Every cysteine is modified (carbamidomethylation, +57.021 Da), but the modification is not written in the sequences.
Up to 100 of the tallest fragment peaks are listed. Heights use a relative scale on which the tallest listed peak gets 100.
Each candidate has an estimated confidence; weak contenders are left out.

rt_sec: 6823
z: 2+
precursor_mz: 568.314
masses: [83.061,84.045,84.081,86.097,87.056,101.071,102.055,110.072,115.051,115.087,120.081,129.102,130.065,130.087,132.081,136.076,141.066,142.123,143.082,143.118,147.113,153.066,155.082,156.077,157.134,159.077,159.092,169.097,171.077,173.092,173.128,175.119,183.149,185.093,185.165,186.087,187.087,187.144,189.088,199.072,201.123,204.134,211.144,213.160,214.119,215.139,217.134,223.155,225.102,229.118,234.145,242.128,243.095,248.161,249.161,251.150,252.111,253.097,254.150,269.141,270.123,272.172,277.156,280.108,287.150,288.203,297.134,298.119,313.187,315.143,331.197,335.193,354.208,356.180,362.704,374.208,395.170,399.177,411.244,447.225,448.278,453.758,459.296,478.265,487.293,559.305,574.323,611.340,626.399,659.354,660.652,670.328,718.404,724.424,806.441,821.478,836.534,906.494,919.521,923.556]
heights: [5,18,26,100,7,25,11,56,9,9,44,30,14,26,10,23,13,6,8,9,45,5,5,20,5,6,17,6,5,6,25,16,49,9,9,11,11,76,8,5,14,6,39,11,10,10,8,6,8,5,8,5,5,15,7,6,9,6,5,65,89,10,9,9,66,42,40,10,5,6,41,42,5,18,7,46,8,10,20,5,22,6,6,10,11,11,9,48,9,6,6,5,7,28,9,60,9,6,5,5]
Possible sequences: {"QWPLYLSTK": "99%"}
PTMs: none; Formula: C55H82N12O14; Calculated mass: 1134.6073 Da; Bond coverage: 7 of 8; Order taken from the database: Q1-W2
Peak labels: 86.097: imm L/I | 287.150: a2 | 821.478: y7 | 611.340: y5 | 374.208: internal PLY | 147.113: y1 | 335.193: y3 | 297.134: b2-H2O | 129.102: y1-H2O | 724.424: y6 | 84.081: imm K-NH3 | 130.087: y1-NH3 | 101.071: a1 | 136.076: imm Y | 448.278: y4 | 411.244: y7(2+) | 84.045: imm Q-NH3 | 159.092: imm W | 248.161: y2 | 559.305: p-H2O(2+) | 487.293: internal PLYL | 298.119: b2-NH3 | 574.323: internal PLYLS | 395.170: b3-NH3 | 315.143: b2
Looks chimeric with: GGATVFNHLGTAVFPSK (3+, m/z 568.30): 115.051: b2 | 186.087: b3 | 234.145: y2 | 331.197: y3 | 478.265: y4 | 806.441: y8 | 919.521: y9

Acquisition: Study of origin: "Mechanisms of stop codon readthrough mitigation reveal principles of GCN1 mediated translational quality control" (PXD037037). Organisms in this study: Caenorhabditis elegans and Homo sapiens. Cleavage enzyme: trypsin. How were the spectra acquired? On Q Exactive HF, using HCD.